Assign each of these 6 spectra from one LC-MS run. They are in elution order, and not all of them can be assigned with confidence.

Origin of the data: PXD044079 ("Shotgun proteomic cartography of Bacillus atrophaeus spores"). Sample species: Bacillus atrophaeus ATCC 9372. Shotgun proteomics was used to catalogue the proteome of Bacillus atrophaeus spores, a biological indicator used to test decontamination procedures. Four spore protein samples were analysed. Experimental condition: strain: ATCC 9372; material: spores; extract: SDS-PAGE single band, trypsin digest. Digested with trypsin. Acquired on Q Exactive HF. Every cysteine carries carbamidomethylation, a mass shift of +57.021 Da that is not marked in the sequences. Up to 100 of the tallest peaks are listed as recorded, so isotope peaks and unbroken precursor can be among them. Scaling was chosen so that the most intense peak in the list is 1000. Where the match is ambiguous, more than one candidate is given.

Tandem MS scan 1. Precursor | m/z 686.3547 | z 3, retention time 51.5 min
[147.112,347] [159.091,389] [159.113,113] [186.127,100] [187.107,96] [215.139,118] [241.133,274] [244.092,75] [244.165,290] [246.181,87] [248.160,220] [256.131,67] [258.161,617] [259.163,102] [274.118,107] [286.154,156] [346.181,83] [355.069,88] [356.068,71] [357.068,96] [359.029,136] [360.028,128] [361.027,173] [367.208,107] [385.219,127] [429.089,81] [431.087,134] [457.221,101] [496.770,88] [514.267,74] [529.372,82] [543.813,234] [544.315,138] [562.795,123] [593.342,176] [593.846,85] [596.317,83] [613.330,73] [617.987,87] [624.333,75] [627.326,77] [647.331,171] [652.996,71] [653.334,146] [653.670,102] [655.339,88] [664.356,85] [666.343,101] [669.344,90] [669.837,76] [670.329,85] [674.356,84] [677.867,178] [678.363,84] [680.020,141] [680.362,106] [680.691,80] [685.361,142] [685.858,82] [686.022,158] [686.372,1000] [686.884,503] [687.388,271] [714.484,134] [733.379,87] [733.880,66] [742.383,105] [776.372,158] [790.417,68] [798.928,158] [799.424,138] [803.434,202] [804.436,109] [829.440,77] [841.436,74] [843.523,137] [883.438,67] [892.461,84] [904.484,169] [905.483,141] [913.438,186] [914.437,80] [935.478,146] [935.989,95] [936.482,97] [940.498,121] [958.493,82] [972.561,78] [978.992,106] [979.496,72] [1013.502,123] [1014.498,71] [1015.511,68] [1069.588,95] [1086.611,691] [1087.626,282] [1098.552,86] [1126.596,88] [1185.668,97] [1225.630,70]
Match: VSSWLKQEGHTSAFIHTK selected as M+1
Confidence: highly likely, 90%
Competing matches: none
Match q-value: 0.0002
Fragment ions: y1 (147.112), y2 (248.160), y3 (385.219), y7 (803.434), y8 (904.484), y10 (1098.552), y13^2 (742.383), y14^2 (798.928), y16^2 (935.478), y17^2 (978.992), y17^3 (652.996), b2 (187.107), b7 (829.440), b8 (958.493), y3-H2O (367.208), y13-H2O^2 (733.379), y14-NH3^2 (790.417), y15-NH3^2 (883.438), b3-H2O (256.131), b8-H2O (940.498), a2 (159.113), p-H2O^3 (680.020), p^3 (686.022), imm. W (159.091), y17^3 13C (653.334), y17^3 13C2 (653.670), y13-H2O^2 13C (733.880), y14^2 13C (799.424), y7 13C (804.436), y8 13C (905.483), y17^2 13C (979.496)

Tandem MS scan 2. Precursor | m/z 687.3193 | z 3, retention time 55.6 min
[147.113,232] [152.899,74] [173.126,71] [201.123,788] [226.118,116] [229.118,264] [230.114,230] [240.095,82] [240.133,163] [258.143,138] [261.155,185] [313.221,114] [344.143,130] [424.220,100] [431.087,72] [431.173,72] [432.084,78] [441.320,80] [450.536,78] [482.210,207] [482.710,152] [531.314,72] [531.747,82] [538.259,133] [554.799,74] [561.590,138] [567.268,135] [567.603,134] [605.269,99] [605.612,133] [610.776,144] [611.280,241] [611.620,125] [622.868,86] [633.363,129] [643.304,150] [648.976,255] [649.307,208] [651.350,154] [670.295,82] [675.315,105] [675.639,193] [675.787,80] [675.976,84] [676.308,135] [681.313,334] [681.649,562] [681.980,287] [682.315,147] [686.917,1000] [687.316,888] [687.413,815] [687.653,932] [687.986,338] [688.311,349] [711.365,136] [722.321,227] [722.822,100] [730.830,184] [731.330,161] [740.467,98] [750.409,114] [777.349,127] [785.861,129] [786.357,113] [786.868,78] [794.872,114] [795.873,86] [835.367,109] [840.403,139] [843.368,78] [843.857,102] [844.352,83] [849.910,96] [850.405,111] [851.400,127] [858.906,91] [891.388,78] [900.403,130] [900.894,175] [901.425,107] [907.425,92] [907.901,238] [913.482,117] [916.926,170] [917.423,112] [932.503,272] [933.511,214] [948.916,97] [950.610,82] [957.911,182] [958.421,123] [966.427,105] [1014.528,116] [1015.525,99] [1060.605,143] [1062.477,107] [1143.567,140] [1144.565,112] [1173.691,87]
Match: DLDQKPLDEKEYSSLNK, carrying a calcium ion in place of two protons (+37.947 Da) at an undetermined site
Confidence: highly likely, 90%
Competing matches: none
Fragment ions: y1 (147.113), y2 (261.155), y6 (711.365), y7 (840.403), y12^2 (730.830), y13^2 (794.872), y14^2 (858.906), y15^3 (611.280), y16^3 (648.976), b2 (229.118), b3 (344.143), b8^2 (482.210), b10^2 (610.776), b14^2 (843.857), b15^2 (900.403), y12-NH3^2 (722.321), y14-H2O^2 (849.910), y14-NH3^2 (850.405), y15-H2O^2 (907.425), y15-NH3^2 (907.901), b15-H2O^2 (891.388), b16-NH3^2 (948.916), a2 (201.123), p-H2O^3 (681.313), p-NH3^3 (681.649), p^3 (687.316), int. EK-H2O (240.133), int. EK (258.143), b8^2 13C (482.710), y15^3 13C (611.620), y16^3 13C (649.307), p-NH3^3 13C (681.980), p-NH3^3 13C2 (682.315), p^3 13C (687.653), p^3 13C2 (687.986), y12-NH3^2 13C (722.822), y12^2 13C (731.330), b14^2 13C (844.352)

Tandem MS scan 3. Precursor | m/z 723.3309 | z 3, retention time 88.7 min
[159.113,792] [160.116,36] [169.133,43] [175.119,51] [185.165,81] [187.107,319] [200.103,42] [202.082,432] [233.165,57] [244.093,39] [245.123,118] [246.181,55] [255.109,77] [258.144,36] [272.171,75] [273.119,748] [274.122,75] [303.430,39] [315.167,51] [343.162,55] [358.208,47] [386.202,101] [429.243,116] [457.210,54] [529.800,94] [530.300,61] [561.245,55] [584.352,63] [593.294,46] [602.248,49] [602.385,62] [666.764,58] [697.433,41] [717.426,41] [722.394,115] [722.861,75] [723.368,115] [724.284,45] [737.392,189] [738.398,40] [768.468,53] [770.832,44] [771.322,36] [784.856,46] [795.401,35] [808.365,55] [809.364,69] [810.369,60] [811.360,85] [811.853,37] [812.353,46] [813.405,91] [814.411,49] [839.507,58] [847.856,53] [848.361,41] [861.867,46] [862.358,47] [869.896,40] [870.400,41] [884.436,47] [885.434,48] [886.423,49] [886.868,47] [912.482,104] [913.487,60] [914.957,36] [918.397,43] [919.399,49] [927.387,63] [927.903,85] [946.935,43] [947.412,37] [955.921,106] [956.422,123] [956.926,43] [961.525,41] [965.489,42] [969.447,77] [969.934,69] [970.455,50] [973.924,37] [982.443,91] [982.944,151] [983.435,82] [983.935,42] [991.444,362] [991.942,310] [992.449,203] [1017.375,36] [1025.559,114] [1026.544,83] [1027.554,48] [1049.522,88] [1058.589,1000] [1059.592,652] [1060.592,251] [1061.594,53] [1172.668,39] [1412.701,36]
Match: unassigned

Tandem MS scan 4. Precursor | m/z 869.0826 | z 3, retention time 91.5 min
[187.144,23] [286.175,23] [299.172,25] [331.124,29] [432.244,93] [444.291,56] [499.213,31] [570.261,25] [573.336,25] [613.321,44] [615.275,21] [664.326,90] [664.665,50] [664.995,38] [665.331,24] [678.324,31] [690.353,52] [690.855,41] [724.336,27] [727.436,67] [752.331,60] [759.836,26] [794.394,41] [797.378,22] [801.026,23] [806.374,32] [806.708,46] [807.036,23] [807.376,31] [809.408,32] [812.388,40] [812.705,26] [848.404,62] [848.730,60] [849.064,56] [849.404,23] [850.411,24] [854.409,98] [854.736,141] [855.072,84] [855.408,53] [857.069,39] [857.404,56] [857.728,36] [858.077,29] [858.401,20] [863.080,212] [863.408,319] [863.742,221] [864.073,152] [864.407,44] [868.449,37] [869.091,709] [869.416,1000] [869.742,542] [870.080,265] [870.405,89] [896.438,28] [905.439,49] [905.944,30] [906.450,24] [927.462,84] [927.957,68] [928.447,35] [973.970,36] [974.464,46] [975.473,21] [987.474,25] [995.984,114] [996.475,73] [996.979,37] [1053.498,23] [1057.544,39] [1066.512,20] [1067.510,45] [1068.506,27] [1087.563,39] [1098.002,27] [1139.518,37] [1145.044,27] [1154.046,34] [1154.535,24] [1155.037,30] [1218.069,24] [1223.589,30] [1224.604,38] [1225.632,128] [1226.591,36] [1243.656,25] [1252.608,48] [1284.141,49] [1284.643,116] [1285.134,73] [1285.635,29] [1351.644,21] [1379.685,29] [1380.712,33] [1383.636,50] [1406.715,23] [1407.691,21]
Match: unassigned

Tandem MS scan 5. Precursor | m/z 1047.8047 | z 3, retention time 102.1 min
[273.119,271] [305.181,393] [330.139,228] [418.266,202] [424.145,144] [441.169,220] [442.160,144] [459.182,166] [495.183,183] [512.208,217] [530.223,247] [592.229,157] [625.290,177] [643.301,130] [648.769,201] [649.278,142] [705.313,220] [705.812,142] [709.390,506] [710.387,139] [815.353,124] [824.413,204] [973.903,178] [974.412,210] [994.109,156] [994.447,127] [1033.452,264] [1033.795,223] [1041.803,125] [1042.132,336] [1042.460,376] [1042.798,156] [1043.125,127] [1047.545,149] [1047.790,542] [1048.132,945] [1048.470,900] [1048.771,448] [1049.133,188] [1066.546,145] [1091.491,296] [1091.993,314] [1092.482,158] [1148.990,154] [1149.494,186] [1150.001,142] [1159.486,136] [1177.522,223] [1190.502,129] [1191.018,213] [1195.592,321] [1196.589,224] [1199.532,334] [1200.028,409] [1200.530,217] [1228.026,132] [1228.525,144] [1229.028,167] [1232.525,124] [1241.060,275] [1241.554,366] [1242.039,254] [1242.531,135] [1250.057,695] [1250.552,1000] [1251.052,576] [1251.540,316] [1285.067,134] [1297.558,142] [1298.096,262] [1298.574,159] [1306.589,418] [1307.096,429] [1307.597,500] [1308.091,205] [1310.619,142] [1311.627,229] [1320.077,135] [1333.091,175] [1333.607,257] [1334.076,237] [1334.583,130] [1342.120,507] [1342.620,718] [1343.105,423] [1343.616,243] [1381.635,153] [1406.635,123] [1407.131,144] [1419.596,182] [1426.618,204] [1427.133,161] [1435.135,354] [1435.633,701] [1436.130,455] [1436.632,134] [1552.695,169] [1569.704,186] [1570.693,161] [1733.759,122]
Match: SGQGEALTTDNAILYGMADENKDYQLTGK and a calcium ion in place of two protons (+37.947 Da), position not fixed by the fragments
Confidence: highly likely, 90%
Competing matches: none
Fragment ions: y3 (305.181), y4 (418.266), y6 (709.390), y7 (824.413), y9 (1066.546), y10 (1195.592), y11 (1310.619), y12 (1381.635), y14 (1569.704), y20^2 (1148.990), y21^2 (1199.532), y22^2 (1250.057), y23^2 (1306.589), y24^2 (1342.120), y25^2 (1406.635), y26^2 (1435.135), b3 (273.119), b4 (330.139), b5 (459.182), b6 (530.223), b7 (643.301), b22^2 (1159.486), y14-NH3 (1552.695), y21-H2O^2 (1190.502), y21-NH3^2 (1191.018), y22-H2O^2 (1241.060), y23-NH3^2 (1298.096), y24-H2O^2 (1333.091), y26-NH3^2 (1426.618), b5-H2O (441.169), b5-NH3 (442.160), b6-H2O (512.208), b7-H2O (625.290), p-H2O^3 (1041.803), p-NH3^3 (1042.132), p-NH3^3 13C (1042.460), p-NH3^3 13C2 (1042.798), p-NH3^3 13C3 (1043.125), y20^2 13C (1149.494), y20^2 13C2 (1150.001), y10 13C (1196.589), y21^2 13C (1200.028), y21^2 13C2 (1200.530), y22-H2O^2 13C (1241.554), y22^2 13C (1250.552), y22^2 13C2 (1251.052), y23^2 13C (1307.096), y23^2 13C2 (1307.597), y23^2 13C3 (1308.091), y24^2 13C (1342.620), y25^2 13C (1407.131), y26^2 13C (1435.633), y26^2 13C2 (1436.130), y26^2 13C3 (1436.632)

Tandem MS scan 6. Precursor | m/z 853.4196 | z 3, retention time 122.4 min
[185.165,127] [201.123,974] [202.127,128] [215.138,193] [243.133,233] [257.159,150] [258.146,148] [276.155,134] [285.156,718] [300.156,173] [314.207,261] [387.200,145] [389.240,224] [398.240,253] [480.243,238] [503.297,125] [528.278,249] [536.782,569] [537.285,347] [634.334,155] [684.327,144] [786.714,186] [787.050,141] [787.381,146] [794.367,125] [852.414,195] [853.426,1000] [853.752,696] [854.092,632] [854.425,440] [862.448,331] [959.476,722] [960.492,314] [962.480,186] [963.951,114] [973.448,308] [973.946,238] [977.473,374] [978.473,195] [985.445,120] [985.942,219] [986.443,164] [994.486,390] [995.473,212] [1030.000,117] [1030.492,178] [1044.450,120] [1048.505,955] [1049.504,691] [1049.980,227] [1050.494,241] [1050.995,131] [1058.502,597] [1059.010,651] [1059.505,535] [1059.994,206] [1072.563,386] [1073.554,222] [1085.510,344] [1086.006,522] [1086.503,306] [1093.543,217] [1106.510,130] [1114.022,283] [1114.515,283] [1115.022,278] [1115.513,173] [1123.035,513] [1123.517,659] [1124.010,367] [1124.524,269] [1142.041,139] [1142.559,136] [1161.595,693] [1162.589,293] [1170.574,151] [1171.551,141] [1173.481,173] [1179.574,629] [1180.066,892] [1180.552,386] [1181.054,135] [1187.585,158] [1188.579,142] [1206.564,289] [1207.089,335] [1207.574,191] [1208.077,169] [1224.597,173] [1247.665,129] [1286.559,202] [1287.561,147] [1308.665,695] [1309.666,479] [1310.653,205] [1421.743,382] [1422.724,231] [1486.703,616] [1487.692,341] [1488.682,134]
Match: SIIEGIMLDVMFDLPSRDDIEK with a sodium ion in place of a proton (+21.982 Da) (unlocalised)
Confidence: highly likely, 90%
Competing matches: none
Fragment ions: y2 (276.155), y3 (389.240), y8 (959.476), y8^2 (480.243), y9 (1072.563), y9^2 (536.782), y10 (1187.585), y16^2 (973.448), y17^2 (1030.000), y18^2 (1058.502), y19^2 (1123.035), y20^2 (1179.574), y20^3 (786.714), b2 (201.123), b3 (314.207), b9 (994.486), b10 (1093.543), b11 (1224.597), b13 (1486.703), b19^2 (1085.510), b20^2 (1142.041), b21^2 (1206.564), y2-H2O (258.146), y9-NH3^2 (528.278), y10-NH3 (1170.574), y18-NH3^2 (1049.980), y19-H2O^2 (1114.022), p^3 (853.426), int. IE-CO (215.138), int. IE (243.133), int. IEG (300.156), int. PSRDDI (684.327), b2 13C (202.127), y9^2 13C (537.285), y20^3 13C (787.050), y20^3 13C2 (787.381), y16^2 13C (973.946), y18^2 13C (1059.010), y18^2 13C2 (1059.505), b19^2 13C (1086.006), b19^2 13C2 (1086.503), y19-H2O^2 13C (1114.515), y19-H2O^2 13C2 (1115.022), y20^2 13C (1180.066), y10 13C (1188.579)